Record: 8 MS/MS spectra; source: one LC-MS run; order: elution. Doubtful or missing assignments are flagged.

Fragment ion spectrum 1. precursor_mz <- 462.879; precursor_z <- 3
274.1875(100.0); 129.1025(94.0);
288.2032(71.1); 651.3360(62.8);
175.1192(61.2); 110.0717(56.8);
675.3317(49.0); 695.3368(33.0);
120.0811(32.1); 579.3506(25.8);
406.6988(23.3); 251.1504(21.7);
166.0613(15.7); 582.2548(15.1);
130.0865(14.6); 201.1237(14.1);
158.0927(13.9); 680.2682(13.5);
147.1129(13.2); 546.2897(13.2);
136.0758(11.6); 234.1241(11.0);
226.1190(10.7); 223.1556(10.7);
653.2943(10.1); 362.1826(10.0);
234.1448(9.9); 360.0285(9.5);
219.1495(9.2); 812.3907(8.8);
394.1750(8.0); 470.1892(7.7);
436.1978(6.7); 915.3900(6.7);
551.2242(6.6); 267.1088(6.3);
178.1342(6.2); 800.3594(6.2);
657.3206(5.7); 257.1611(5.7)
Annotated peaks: y1+ 147.1129, y2+ 234.1448, y3+ 394.1750, y5+ 582.2548, y6+ 653.2943, y7+ 800.3594, y8+ 915.3900, y1-H2O+ 129.1025, y1-NH3+ 130.0865, a2+ 201.1237, imm(F) 120.0811
Proposed sequence: VEDKDFASTC[+57.0215]SK - 90%
Molecular formula: C57H91N15O23S
Intensity explained: 25%
Bond coverage: 7 of 11
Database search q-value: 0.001

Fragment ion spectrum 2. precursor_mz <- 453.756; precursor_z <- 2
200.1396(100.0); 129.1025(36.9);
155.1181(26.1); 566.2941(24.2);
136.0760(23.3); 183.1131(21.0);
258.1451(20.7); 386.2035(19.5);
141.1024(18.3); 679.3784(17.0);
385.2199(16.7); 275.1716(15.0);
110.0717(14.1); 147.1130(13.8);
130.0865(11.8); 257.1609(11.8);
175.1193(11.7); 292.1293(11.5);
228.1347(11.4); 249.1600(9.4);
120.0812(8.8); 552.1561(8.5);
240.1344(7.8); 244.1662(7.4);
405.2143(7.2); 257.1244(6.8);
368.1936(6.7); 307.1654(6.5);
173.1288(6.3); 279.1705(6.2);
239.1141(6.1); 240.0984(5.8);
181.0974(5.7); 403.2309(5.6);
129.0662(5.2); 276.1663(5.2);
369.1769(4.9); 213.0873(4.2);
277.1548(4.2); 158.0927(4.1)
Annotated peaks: y1+ 147.1130, y2+ 275.1716, y3+ 403.2309, y4+ 566.2941, y5+ 679.3784, b2+ 228.1347, y1-H2O+ 129.1025, y1-NH3+ 130.0865, y2-H2O+ 257.1609, y2-NH3+ 258.1451, y3-H2O+ 385.2199, y3-NH3+ 386.2035, a2+ 200.1396, int. IY-CO 249.1600, int. QQ 257.1244, int. IY 277.1548, int. YQ 292.1293, int. IYQ 405.2143, imm(Y) 136.0760
Proposed sequence: NIIYQQK - 99%
Molecular formula: C41H67N11O12
Intensity explained: 66%
Bond coverage: 5 of 6
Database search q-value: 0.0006

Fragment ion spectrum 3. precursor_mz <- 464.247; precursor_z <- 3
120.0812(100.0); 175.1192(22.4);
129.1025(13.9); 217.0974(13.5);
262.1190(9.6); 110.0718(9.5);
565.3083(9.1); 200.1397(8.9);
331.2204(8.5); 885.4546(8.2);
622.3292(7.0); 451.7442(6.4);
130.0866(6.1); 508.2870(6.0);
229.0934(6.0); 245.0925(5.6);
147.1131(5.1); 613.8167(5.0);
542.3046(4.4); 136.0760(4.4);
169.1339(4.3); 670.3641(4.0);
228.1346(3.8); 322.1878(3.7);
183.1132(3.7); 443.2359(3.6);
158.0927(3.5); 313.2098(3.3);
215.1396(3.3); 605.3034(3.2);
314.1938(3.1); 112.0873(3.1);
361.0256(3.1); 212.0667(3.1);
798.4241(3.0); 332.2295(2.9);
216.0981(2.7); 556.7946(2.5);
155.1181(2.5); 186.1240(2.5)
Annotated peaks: y1+ 175.1192, y2+ 331.2204, y7++ 451.7442, y8++ 508.2870, y9++ 565.3083, y10++ 622.3292, b2+ 262.1190, y1-NH3+ 158.0927, y2-H2O+ 313.2098, y2-NH3+ 314.1938, y3-NH3+ 443.2359, y4-NH3+ 542.3046, y5-NH3+ 670.3641, y6-NH3+ 798.4241, y7-NH3+ 885.4546, y9-NH3++ 556.7946, y10-NH3++ 613.8167, b2-NH3+ 245.0925, int. NL-CO 200.1397, int. SQ 216.0981, int. NL 228.1346, int. NN 229.0934, imm(R-NH3) 112.0873, imm(F) 120.0812
Proposed sequence: FNNLSQQVERR - 99%
Molecular formula: C58H95N21O19
Intensity explained: 74%
Bond coverage: 6 of 10
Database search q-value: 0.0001

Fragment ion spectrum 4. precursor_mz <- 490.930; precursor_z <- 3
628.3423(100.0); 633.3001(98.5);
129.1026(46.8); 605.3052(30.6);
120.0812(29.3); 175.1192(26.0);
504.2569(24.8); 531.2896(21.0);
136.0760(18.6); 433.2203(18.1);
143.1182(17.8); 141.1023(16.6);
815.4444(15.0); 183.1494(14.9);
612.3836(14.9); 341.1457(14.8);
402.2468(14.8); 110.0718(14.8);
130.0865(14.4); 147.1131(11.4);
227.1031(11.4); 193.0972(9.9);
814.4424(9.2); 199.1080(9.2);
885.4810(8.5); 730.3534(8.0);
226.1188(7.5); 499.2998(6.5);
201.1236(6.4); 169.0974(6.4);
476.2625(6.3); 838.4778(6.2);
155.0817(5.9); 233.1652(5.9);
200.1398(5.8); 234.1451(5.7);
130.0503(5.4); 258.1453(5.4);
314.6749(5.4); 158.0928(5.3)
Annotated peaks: y1+ 175.1192, y3+ 402.2468, y4+ 531.2896, y5+ 628.3423, y5++ 314.6749, y7+ 838.4778, b3+ 433.2203, b4+ 504.2569, b5+ 633.3001, b6+ 730.3534, y1-NH3+ 158.0928, a4+ 476.2625, a5+ 605.3052, int. EP-CO 199.1080, int. EP 227.1031, int. PEN 341.1457, imm(F) 120.0812
Proposed sequence: RFEAEPLPENIR - 99%
Molecular formula: C65H103N19O20
Intensity explained: 61%
Bond coverage: 8 of 11
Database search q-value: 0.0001

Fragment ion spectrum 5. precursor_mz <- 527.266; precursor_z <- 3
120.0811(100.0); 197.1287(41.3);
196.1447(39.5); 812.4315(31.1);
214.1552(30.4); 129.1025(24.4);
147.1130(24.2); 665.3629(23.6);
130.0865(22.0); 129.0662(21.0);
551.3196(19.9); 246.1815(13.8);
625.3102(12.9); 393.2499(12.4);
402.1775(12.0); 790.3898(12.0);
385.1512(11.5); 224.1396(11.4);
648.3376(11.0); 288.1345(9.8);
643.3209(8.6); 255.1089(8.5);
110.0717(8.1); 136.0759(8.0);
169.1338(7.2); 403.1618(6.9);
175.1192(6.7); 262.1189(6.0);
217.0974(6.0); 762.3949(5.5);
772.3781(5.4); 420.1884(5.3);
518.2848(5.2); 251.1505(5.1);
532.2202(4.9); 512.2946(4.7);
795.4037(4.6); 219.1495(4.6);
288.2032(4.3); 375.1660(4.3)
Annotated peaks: y1+ 175.1192, y2+ 288.2032, y4+ 512.2946, b2+ 251.1505, precursor++ 790.3898, imm(H) 110.0717
Proposed sequence: LHMAC[+57.0215]LNLDSHLR - 90%
Molecular formula: C66H110N22O19S2
Intensity explained: 7%
Bond coverage: 4 of 12
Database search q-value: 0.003
Probable second peptide in the scan: QIFNGTFVK, charge 2, m/z 527.29; its peaks: y1+ 147.1130, y2+ 246.1815, y3+ 393.2499, y5+ 551.3196, y6+ 665.3629, y7+ 812.4315

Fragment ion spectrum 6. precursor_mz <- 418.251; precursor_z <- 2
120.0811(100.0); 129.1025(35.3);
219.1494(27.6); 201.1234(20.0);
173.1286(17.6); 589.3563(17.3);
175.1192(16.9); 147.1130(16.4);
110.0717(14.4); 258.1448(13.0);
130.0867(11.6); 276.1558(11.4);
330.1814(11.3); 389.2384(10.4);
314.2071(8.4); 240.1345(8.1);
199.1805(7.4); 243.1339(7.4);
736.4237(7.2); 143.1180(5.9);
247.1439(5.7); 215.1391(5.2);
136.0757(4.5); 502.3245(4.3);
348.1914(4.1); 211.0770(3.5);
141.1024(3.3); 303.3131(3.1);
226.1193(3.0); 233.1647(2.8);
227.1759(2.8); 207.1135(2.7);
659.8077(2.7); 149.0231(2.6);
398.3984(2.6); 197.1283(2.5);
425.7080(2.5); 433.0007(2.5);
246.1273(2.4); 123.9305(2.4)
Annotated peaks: y1+ 147.1130, y2+ 276.1558, y3+ 389.2384, y4+ 502.3245, y5+ 589.3563, y6+ 736.4237, b2+ 247.1439, y1-H2O+ 129.1025, y1-NH3+ 130.0867, y2-H2O+ 258.1448, a2+ 219.1494, int. SL-CO 173.1286, int. LL-CO 199.1805, int. SL 201.1234, int. LE-CO 215.1391, int. LL 227.1759, int. LE 243.1339, int. SLL 314.2071, int. FSL-H2O 330.1814, int. FSL 348.1914, imm(F) 120.0811
Proposed sequence: VFSLLEK - 99%
Molecular formula: C40H66N8O11
Intensity explained: 80%
Bond coverage: 6 of 6
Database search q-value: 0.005

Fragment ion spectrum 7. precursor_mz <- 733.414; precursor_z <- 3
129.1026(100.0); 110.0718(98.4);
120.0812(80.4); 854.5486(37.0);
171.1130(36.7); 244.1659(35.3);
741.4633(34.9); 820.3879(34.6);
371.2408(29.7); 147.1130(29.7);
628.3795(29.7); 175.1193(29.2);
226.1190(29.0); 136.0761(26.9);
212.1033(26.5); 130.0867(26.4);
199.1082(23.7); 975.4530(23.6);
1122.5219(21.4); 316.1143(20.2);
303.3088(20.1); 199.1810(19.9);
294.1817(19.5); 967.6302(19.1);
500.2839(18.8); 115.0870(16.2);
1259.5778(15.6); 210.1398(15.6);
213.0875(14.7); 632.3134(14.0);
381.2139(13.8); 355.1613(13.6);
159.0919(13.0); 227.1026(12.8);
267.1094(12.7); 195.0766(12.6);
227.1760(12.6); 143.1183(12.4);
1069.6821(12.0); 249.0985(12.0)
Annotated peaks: y1+ 175.1193, y3+ 371.2408, y4+ 500.2839, y5+ 628.3795, y6+ 741.4633, y7+ 854.5486, y8+ 967.6302, b7+ 820.3879, imm(H) 110.0718
Proposed sequence: IPEHDLDPNVTIILKEPVR - 90%
Molecular formula: C99H164N26O30
Intensity explained: 31%
Bond coverage: 8 of 18
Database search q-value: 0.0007

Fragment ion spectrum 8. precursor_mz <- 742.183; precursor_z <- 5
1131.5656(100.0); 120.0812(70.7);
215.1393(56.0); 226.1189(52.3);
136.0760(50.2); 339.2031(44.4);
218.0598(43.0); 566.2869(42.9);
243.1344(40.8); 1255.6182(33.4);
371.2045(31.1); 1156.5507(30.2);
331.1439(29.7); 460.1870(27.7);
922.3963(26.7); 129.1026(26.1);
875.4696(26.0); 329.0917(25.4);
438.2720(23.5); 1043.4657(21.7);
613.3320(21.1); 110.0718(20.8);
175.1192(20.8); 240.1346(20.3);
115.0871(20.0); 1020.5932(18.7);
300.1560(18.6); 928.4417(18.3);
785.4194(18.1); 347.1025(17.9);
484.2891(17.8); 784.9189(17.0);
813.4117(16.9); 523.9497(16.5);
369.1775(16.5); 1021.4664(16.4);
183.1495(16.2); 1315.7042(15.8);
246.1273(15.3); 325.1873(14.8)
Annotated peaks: y1+ 175.1192, y9+ 1131.5656, y9++ 566.2869, y13++ 784.9189, b12-NH3+ 1255.6182, a2+ 115.0871, int. VPQ 325.1873, int. PQL 339.2031, int. VPQL 438.2720, imm(F) 120.0812, imm(Y) 136.0760, y13++ isotope 785.4194
Proposed sequence: AASAFFTYVSLNQEGKPMPVPQLVPETEDEKKR - 60%

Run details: The specimen is from Mus musculus. Protease: trypsin. Peptides were fragmented with HCD and the spectra were recorded on Q Exactive HF.